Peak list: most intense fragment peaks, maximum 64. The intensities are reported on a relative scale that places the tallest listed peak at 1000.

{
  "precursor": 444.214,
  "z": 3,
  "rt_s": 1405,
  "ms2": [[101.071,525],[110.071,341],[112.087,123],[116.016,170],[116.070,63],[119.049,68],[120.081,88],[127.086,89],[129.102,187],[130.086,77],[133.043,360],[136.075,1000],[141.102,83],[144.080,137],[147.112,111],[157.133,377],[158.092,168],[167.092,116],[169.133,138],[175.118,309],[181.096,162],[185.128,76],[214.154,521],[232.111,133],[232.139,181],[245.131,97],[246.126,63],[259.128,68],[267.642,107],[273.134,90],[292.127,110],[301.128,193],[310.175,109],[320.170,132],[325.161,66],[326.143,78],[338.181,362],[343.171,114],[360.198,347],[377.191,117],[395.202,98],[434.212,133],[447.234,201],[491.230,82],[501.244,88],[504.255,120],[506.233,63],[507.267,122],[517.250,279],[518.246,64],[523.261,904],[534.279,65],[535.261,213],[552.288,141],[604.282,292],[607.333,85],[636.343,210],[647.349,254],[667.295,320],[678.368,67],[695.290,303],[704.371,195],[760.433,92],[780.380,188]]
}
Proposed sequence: (+57.02)-RYGTC(+57.02)IYQGR
Probability correct: 70%
Other contenders: another sequence or form (confidence 30%)
Ion assignments: Y immonium 136.075; y4 523.261; Q immonium 101.071; C(cam) immonium 133.043; y3 360.198; a5 667.295; y1 175.118; b5 695.290; b4-H2O 517.250; b4 535.261; y5 636.343; y2 232.139; y1-NH3 158.092; b3 434.212; R-NH3 immonium 112.087; a4 507.267; b2 377.191; y3-NH3 343.171; b4-H2O^2+ 259.128; y4-NH3 506.233

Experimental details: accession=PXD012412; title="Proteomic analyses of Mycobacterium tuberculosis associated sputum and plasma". Species in the dataset: Mycobacterium tuberculosis and Homo sapiens. Sample details: extract: FASP tryptic digest. Cleavage enzyme: trypsin. Peptides were fragmented with HCD and the spectra were recorded on Q Exactive.